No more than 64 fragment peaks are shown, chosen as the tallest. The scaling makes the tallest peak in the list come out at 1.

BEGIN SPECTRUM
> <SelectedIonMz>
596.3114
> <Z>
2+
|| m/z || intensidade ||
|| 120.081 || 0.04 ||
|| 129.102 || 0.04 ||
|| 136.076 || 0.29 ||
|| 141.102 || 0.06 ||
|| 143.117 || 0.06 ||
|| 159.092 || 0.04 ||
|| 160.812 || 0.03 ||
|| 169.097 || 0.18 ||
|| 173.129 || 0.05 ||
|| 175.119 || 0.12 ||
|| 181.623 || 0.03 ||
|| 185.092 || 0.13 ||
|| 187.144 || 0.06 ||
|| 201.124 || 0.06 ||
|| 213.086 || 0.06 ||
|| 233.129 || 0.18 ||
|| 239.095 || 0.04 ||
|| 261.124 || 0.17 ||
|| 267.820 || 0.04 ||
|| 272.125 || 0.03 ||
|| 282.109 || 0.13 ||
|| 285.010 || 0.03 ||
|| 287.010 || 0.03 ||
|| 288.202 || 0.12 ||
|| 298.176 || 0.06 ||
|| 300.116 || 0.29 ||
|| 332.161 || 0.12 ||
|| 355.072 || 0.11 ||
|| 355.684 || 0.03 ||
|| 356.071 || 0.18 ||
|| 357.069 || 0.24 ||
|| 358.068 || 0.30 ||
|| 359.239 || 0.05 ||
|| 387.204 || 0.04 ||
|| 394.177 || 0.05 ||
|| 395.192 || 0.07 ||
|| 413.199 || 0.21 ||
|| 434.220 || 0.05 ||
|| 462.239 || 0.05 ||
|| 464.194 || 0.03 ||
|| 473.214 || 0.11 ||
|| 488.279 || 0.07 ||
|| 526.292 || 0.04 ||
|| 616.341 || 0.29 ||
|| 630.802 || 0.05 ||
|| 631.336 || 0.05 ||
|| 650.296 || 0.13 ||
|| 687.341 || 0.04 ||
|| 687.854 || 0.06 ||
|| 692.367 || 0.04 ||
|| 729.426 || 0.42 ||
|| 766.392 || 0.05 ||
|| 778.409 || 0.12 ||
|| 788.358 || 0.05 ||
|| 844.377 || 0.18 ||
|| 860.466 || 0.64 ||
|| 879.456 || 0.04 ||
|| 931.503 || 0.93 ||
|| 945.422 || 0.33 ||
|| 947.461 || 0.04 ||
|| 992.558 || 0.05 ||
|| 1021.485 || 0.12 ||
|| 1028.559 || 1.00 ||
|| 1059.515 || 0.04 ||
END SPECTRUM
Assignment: YPAMLQELAR [0.99]
Modifications: none | Mass error: -3.0 ppm | Cleavages seen: 8 of 9 | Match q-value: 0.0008 | Order taken from the database: L8-A9
Annotated peaks: imm. Y = 136.076 | PA-CO internal = 141.102 | PA internal = 169.097 | y1 = 175.119 | a2 = 233.129 | b2 = 261.124 | b3 = 332.161 | y3 = 359.239 | y4 = 488.279 | y5 = 616.341 | y6 = 729.426 | y7 = 860.466 | y8 = 931.503 | y9 = 1028.559

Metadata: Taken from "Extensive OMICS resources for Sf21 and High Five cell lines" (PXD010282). Organisms in this study: Spodoptera frugiperda and Trichoplusia ni. The proteins were cleaved with trypsin. Note that fragments of known charge are reported as if singly charged.